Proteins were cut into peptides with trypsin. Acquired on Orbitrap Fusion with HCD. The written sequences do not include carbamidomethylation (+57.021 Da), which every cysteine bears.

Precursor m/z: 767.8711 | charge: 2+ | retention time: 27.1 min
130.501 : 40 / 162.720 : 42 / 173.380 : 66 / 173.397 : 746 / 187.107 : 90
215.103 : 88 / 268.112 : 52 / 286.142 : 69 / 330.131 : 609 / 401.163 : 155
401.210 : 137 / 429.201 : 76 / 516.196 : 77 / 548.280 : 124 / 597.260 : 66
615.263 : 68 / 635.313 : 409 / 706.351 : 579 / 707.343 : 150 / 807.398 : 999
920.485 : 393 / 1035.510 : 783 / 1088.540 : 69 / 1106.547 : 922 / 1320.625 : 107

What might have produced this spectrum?
VDDVAN(+0.98)LTASSASQR
Reliability: 0.99

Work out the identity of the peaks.
m/z 187.107: a2
m/z 215.103: b2
m/z 286.142: internal DVA
m/z 330.131: b3
m/z 429.201: b4
m/z 548.280: y5
m/z 615.263: b6
m/z 635.313: y6
m/z 706.351: y7
m/z 807.398: y8
m/z 920.485: y9
m/z 1035.510: y10
m/z 1088.540: y11-H2O
m/z 1106.547: y11

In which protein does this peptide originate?
non-specific serine/threonine protein kinase (spk1, A0A0D8FWM5), residues 379 to 393.

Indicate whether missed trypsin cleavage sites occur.
No.

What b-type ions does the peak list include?
b2, b3, b4 and b6.

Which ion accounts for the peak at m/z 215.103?
m/z 215.103 represents b2, namely the first 2 residues (VD), charge 1+.